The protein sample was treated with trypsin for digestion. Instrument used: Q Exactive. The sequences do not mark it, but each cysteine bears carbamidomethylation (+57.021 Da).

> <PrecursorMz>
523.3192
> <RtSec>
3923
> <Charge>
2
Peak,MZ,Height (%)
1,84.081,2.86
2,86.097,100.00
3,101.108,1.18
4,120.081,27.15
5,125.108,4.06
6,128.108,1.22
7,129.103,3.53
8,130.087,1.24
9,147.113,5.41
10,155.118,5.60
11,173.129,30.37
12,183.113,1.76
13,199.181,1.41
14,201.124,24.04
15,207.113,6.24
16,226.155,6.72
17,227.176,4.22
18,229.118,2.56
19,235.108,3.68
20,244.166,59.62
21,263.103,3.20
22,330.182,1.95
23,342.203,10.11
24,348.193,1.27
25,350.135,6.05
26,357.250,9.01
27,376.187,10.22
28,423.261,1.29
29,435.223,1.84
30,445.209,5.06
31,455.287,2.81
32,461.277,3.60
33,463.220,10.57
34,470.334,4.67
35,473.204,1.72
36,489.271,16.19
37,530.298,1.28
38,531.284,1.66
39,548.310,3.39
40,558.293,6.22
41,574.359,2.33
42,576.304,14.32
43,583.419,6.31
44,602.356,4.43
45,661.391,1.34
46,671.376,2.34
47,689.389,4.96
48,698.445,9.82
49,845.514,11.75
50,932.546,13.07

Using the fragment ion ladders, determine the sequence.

Neutral precursor mass: 1044.624 Da, from m/z 523.3192 at charge 2+.

Start at 19.018 (water plus a proton) and follow the y series from the C-terminus:
y1 147.113: +128.095 = K
y2 244.166: +97.053 = P
y3 357.250: +113.084 = L/I
y4 470.334: +113.084 = L/I
y5 583.419: +113.085 = L/I
y6 698.445: +115.026 = D
y7 845.514: +147.069 = F
y8 932.546: +87.032 = S
Delta mass, final y ion to intact peptide (MH+): 113.09 = L/I

b series, N-terminal end first, starting from the mass of a proton (1.007):
b2 201.124: +200.117 = perhaps L/I + S, or T + V (order unknown)
b3 348.193: +147.069 = F
b4 463.220: +115.027 = D
b5 576.304: +113.084 = L/I
b6 689.389: +113.085 = L/I
Delta mass, final b ion to full peptide (MH+ minus water): 338.23 = a gap, not read here

Matched to LSFDILIPK, 1044.622 Da calc. The ladders do not distinguish L from I.

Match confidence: 0.99
Marked peaks: y1 (147.113); y2 (244.166); y3 (357.250); y4 (470.334); y5 (583.419); y6 (698.445); y7 (845.514); y7++ (423.261); y8 (932.546); b2 (201.124); b3 (348.193); b4 (463.220); b5 (576.304); b6 (689.389); y1-H2O (129.103); y1-NH3 (130.087); y2-H2O (226.155); b2-H2O (183.113); b3-H2O (330.182); b4-H2O (445.209); b5-H2O (558.293); b6-H2O (671.376); a2 (173.129); a4 (435.223); a5 (548.310); a6 (661.391); internal-IL-CO (199.181); internal-SF-CO (207.113); internal-IL (227.176); internal-DI (229.118); internal-SF (235.108); internal-FD (263.103); internal-DIL (342.203); internal-SFD (350.135); internal-FDI (376.187); internal-DILI (455.287); internal-FDIL (489.271); imm. K-NH3 (84.081); imm. L/I (86.097); imm. K (101.108); imm. F (120.081)